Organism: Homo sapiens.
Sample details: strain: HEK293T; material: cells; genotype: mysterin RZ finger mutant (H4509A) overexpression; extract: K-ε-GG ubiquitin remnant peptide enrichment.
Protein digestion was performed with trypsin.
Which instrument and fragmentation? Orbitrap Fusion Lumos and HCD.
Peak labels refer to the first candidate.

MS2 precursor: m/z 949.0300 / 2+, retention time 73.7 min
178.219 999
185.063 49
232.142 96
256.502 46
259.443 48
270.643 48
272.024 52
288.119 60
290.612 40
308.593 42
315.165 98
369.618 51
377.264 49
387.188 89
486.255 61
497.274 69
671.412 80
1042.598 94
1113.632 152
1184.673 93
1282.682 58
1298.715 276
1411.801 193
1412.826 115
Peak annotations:
m/z 232.14: y2
m/z 671.41: y6
m/z 1042.60: y8
m/z 1113.63: y9
m/z 1184.67: y10
m/z 1298.72: y11
m/z 1411.80: y12
m/z 387.19: b4
m/z 486.26: b5
m/z 288.12: internal TAD
Top hit: VTADVINAAEK[+114.0429]LQVVGR (prob. 99%)
Mods: a diglycine remnant of ubiquitin on K11 | Monoisotopic mass: 1896.0429 Da | Explained intensity: 40% | Bonds covered: 8 of 16 | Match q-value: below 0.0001 | Organism: Homo sapiens